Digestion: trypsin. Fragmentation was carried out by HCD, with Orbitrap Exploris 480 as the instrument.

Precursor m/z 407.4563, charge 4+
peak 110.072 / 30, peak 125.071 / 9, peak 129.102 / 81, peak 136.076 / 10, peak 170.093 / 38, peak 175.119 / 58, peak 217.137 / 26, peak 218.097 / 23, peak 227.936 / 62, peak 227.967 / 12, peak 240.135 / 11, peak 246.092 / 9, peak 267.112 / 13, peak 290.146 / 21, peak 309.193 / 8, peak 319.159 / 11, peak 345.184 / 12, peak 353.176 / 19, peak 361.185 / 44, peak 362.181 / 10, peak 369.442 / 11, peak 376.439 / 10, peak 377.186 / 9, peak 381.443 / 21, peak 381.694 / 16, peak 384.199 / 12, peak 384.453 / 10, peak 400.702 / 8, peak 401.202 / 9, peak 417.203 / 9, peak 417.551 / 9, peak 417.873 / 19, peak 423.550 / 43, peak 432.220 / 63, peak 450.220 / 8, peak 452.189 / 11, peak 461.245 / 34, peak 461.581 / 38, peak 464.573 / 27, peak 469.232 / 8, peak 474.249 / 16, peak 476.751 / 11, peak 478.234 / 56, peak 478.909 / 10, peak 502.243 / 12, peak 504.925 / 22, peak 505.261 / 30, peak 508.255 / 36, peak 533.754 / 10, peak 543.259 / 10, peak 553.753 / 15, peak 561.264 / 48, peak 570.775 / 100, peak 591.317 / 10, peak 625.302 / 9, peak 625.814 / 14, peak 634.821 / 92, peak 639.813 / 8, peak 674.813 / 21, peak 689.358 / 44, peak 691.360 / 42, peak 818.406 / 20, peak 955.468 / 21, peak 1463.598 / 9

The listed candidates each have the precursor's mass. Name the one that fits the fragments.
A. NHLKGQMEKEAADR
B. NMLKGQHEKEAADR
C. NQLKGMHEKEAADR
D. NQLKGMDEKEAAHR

Select B (NMLKGQHEKEAADR). b and y ions matched in the spectrum: 9 for A, 18 for B, 12 for C and 5 for D.

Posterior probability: 99%
Marked peaks: y1 +R at 175.12, y2 +D at 290.15, y3 +A at 361.19, y4 +A at 432.22, y5 +E at 561.26, y6 +K at 689.36, y6++ at 345.18, y7 +E at 818.41, y8 +H at 955.47, y8++ at 478.23, y8+++ at 319.16, y10++ +GQ at 570.78, y11++ +K at 634.82, y11+++ at 423.55, y12++ +L at 691.36, y12+++ at 461.25, y13+++ +M at 504.93, b2 +NM at 246.09, y5-H2O at 543.26, y7-H2O++ at 400.70, y8-H2O++ at 469.23, y9-NH3++ at 533.75, y11-H2O++ at 625.81, b11-NH3++ at 625.30, a2 at 218.10, internal GQHE at 452.19, H immonium at 110.07, y12+++ isotope at 461.58, y13+++ isotope at 505.26